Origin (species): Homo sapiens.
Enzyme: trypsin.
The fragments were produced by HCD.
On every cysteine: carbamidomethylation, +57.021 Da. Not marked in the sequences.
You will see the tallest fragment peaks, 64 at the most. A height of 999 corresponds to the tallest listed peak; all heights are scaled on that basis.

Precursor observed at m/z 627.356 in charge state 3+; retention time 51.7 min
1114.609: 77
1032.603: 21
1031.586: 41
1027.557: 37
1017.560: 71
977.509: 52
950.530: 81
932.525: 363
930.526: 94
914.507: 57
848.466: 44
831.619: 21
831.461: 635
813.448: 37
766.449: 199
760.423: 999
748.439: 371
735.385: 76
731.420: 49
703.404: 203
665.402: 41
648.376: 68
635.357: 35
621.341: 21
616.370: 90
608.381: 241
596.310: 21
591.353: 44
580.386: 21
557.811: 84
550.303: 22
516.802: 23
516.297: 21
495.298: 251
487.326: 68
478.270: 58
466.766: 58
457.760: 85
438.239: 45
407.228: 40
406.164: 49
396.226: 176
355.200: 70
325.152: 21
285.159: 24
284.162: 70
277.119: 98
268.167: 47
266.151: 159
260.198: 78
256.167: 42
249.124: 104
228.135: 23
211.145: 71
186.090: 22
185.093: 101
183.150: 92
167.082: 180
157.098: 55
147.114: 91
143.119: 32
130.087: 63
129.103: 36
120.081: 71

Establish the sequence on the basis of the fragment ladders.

Neutral mass 1879.046 Da (precursor m/z 627.356, 3+).

The y series is read from the C-terminus and starts from water plus a proton (19.018):
y1 147.114: +128.096 = K
y2 260.198: +113.084 = L/I
y4 487.326: +227.128 = a gap, perhaps A + R, or L/I + N, or Q + V
y5 616.370: +129.044 = E
y6 703.404: +87.034 = S
y7 760.423: +57.019 = G
y8 831.461: +71.038 = A
y9 930.526: +99.065 = V
y10 1017.560: +87.034 = S
y11 1114.609: +97.049 = P
The last y ion falls 765.44 short of MH+, which corresponds to a gap (residues unknown)

b ladder from the N-terminus, baseline proton = 1.007:
b2 211.145: +210.138 = a gap, perhaps L/I + P
b3 268.167: +57.022 = G
b4 396.226: +128.059 = Q
b5 495.298: +99.072 = V
b6 608.381: +113.083 = L/I
b7 665.402: +57.021 = G
b8 766.449: +101.047 = T
b10 950.530: +184.081 = a gap, perhaps P + S

Reading, N- to C-terminus: [gap 210.138]GQVLGTPSVAGSE[gap 227.128]LK (unresolved stretches are given as masses). Leu and Ile weigh the same, so both are written L.

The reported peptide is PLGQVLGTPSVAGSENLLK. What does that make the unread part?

210.138 = PL (calculated 210.137)
227.128 = NL (calculated 227.127)
Calculated mass 1879.041 Da; observed 1879.046 Da.

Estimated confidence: 0.99
Fragment ions: 129.103 y1-H2O, 130.087 y1-NH3, 147.114 y1, 157.098 internal PS-CO, 167.082 internal PS-H2O, 183.150 a2, 185.093 internal PS, 186.090 internal GQ, 211.145 b2, 228.135 internal QV, 260.198 y2, 266.151 internal PSV-H2O, 268.167 b3, 284.162 internal PSV, 285.159 internal GQV, 355.200 internal PSVA, 396.226 b4, 407.228 y8-H2O++, 478.270 b5-NH3, 487.326 y4, 495.298 b5, 557.811 y11++, 580.386 a6, 591.353 b6-NH3, 608.381 b6, 616.370 y5, 648.376 b7-NH3, 665.402 b7, 703.404 y6, 748.439 b8-H2O, 760.423 y7, 766.449 b8, 813.448 y8-H2O, 831.461 y8, 930.526 y9, 932.525 b10-H2O, 950.530 b10, 1017.560 y10, 1031.586 b11-H2O, 1114.609 y11